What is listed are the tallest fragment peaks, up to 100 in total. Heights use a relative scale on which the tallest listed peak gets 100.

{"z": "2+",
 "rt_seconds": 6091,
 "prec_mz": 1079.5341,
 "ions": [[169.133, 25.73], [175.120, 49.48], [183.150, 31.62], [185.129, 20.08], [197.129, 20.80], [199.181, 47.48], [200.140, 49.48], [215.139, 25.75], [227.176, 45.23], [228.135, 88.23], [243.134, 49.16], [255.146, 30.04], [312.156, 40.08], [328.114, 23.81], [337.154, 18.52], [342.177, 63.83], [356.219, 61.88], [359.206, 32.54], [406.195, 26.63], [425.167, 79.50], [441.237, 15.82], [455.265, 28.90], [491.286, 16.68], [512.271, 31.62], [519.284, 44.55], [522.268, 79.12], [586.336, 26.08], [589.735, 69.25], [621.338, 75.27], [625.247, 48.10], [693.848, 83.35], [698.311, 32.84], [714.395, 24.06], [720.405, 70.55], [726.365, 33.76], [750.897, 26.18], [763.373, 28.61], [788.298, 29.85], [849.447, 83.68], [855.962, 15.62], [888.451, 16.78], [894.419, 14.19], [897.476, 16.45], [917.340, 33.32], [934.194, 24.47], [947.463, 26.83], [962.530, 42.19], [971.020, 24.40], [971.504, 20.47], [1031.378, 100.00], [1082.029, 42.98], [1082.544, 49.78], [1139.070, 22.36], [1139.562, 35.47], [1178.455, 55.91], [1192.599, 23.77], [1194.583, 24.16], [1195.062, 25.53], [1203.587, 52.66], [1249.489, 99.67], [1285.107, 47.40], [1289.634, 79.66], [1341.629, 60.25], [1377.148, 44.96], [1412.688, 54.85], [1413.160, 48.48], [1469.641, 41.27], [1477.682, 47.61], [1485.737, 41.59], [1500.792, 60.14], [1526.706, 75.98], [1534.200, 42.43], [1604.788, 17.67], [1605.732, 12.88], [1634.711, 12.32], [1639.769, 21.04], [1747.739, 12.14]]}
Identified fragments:
199.181: a2
227.176: b2
337.154: y3
356.219: b3
491.286: a4
519.284: b4
698.311: y6
947.463: b8
1082.544: y10
1194.583: y11-NH3
1526.706: y14
1639.769: y15
Suggested sequence: IIEYIGEEEATLVDFVCSK (fairly confident, 90%)
Calculated monoisotopic mass: 2157.0551 Da; Bonds covered: 8 of 18; From protein: RNA-binding protein 25 (Rbm25, B2RY56); Taxon: Mus musculus; Measured neutral mass: 2157.054 Da; Order not fixed by the main ion series: G6-E8, A10-V13, D14-V16, C17-K19

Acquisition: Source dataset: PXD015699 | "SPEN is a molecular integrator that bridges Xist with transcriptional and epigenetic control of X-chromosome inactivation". Sample origin: Mus musculus. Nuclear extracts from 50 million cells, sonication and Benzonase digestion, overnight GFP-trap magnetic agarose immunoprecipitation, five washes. Sample details: material: nuclear extract; extract: GFP-trap immunoprecipitate. Protein cleavage by trypsin. Spectra were recorded on Q Exactive HF-X using HCD fragmentation.